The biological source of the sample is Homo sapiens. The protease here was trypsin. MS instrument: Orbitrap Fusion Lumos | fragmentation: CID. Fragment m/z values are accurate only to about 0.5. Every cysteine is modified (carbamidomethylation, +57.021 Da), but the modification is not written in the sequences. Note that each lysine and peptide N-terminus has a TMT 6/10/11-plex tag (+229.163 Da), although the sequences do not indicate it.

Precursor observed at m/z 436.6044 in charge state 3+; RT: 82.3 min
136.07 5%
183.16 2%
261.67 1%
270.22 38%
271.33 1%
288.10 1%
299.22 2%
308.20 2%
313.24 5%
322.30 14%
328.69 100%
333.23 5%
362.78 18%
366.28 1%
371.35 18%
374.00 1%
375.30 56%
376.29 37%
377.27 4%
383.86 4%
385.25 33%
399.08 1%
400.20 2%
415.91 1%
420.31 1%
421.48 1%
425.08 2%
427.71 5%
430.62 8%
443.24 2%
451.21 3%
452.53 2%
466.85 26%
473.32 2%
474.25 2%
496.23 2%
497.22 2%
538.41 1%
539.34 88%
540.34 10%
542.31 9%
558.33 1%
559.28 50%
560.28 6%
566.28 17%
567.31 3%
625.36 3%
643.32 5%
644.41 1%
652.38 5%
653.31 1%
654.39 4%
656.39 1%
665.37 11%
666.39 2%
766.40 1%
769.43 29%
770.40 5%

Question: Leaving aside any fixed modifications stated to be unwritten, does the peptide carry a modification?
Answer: No, nothing to report.

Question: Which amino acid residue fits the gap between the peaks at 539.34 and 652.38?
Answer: A difference of 113.04 is observed; it matches leucine or isoleucine (L/I), residue mass 113.08.

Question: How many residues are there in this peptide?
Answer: Residue count: 7.

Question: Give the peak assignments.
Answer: 328.69 b4(2+), 539.34 y2, 375.30 y4(2+), 559.28 b3, 270.22 y2(2+), 376.29 y1, 385.25 b5(2+), 769.43 b5, 466.85 b6(2+), 540.34 y2 13C, 542.31 b3-NH3, 430.62 parent-H2O(3+), 560.28 b3 13C, 770.40 b5 13C, 652.38 y3, 136.07 imm Y, 377.27 y1 13C, 653.31 y3 13C

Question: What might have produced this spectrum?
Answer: ESLPIYK - 95%

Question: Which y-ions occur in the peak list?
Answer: y1, y2, y3 and y4.

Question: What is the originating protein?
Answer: ATP-dependent RNA helicase DHX8 (DHX8, Q14562), residues 563 to 569.

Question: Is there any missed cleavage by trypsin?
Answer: None present.

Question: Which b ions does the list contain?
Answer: b3, b4, b5 and b6.